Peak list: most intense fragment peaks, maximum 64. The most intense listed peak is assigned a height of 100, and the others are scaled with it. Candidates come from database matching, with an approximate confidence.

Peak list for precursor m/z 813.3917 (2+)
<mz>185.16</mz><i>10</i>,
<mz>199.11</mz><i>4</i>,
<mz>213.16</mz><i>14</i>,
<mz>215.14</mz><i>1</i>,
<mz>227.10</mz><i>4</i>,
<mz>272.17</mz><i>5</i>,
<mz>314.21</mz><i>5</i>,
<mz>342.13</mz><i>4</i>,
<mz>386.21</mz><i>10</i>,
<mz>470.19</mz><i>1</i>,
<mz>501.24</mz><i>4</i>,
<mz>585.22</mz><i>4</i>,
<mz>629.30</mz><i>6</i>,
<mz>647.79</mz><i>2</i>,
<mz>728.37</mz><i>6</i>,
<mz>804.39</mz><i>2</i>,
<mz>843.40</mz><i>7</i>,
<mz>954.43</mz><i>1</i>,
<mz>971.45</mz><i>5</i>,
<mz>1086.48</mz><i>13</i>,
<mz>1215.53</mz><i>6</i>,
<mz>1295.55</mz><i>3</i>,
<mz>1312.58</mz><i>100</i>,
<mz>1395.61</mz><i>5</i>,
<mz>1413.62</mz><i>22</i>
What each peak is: 272.17 = y2 +PR, 386.21 = y3 +N, 501.24 = y4 +D, 629.30 = y5 +Q, 728.37 = y6 +V, 843.40 = y7 +D, 971.45 = y8 +Q, 1086.48 = y9 +D, 1215.53 = y10 +E, 1312.58 = y11 +P, 1413.62 = y12 +T, 213.16 = b2 +VL, 314.21 = b3 +T, 954.43 = y8-NH3, 1295.55 = y11-NH3, 647.79 = y11-H2O^2, 1395.61 = y12-H2O, 185.16 = a2, 804.39 = prec-H2O^2, 199.11 = internal-TP, 215.14 = internal-LT, 227.10 = internal-PE, 342.13 = internal-PED, 470.19 = internal-PEDQ, 585.22 = internal-PEDQD
Hits:
1. VLTPEDQDVQDNPR (0.99)
Modified residues: none
Molecular formula: C67H108N20O27
Calculated mass: 1624.7693 Da
Error: -0.3 ppm
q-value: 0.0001
From protein: 12S rRNA N(4)-cytidine methyltransferase METTL15 (Mettl15, Q9DCL4)
Observed mass: 1624.769 Da
Order not fixed by the main ion series: V1-L2, P13-R14

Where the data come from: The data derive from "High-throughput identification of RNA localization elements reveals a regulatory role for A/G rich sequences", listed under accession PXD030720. The biological source of the sample is Mus musculus. The study identifies RNA sequence elements in mouse 3′ UTRs that direct transcripts to neurites, using a massively parallel reporter assay in neuronal cell lines. Proteins binding the identified localization elements were found by pull-down with desthiobiotinylated RNA probes from lysates of differentiated CAD or N2a cells, followed by LC-MS/MS. The sample: material: RNA pull-down eluate from differentiated neuronal cell lysate; extract: desthiobiotinylated RNA affinity purification. Protease: trypsin. The spectra were recorded on Q Exactive HF. Fragments with a clear isotope pattern were recalculated as singly charged ions.